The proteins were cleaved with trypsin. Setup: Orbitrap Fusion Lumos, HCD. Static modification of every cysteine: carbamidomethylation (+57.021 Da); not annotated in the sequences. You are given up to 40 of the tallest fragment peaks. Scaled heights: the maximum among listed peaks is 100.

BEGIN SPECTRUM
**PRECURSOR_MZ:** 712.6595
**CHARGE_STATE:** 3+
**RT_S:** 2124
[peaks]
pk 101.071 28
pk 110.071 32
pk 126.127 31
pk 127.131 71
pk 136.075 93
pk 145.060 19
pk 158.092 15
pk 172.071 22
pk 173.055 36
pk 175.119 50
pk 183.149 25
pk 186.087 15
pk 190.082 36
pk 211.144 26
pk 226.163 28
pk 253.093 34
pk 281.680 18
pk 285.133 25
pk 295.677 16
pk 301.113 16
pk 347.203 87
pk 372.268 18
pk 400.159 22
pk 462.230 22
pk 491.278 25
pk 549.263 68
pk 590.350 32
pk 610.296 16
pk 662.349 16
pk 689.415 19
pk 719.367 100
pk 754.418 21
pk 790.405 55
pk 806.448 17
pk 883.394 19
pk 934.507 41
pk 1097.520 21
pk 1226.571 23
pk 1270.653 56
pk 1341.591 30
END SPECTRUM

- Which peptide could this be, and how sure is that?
  DGQPLFHDESGYAGLSDTAR, very strong

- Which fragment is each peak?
  101.071 [imm. Q]; 110.071 [imm. H]; 136.075 [imm. Y]; 145.060 [a2]; 158.092 [y1-NH3]; 173.055 [b2]; 175.119 [y1]; 183.149 [internal-PL-CO]; 186.087 [internal-GQ]; 211.144 [internal-PL]; 253.093 [internal-HD]; 285.133 [internal-FH]; 301.113 [b3]; 347.203 [y3]; 400.159 [internal-FHD]; 462.230 [y4]; 549.263 [y5]; 610.296 [internal-PLFHD]; 662.349 [y6]; 719.367 [y7]; 790.405 [y8]; 1097.520 [y11]; 1226.571 [y12]; 1341.591 [y13]

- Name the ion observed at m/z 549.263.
  m/z 549.263 is due to y5, that is, the last 5 residues (SDTAR), charge 1+.

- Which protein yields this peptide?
  Glutamine synthetase (glnA, A0AA45LCL5), residues 280 to 299.

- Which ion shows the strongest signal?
  m/z 719.367: y7, the last 7 residues (GLSDTAR), charge 1+.